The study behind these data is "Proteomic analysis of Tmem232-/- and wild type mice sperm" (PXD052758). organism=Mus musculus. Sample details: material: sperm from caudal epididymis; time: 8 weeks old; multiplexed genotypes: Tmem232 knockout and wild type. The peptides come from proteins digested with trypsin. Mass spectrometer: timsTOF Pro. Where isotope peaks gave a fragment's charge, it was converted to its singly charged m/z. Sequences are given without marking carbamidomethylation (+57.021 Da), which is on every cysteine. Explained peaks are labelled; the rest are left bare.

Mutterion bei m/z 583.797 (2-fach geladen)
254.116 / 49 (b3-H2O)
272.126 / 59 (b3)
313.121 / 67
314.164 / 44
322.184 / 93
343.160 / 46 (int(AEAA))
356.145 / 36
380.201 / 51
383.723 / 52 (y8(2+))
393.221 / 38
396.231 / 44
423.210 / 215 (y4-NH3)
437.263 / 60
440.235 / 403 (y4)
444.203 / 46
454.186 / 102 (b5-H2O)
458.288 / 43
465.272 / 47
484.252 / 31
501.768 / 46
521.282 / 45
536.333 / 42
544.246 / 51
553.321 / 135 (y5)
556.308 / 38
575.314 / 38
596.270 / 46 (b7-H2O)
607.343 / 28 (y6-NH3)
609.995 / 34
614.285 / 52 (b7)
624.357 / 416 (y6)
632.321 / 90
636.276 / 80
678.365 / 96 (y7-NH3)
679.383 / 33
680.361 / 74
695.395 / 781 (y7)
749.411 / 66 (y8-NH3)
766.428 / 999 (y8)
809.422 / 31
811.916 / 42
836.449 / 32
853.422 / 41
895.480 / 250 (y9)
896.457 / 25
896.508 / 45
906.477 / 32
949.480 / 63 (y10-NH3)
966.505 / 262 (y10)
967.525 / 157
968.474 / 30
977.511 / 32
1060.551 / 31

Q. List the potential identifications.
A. AEAEAAAIHGAR - 99%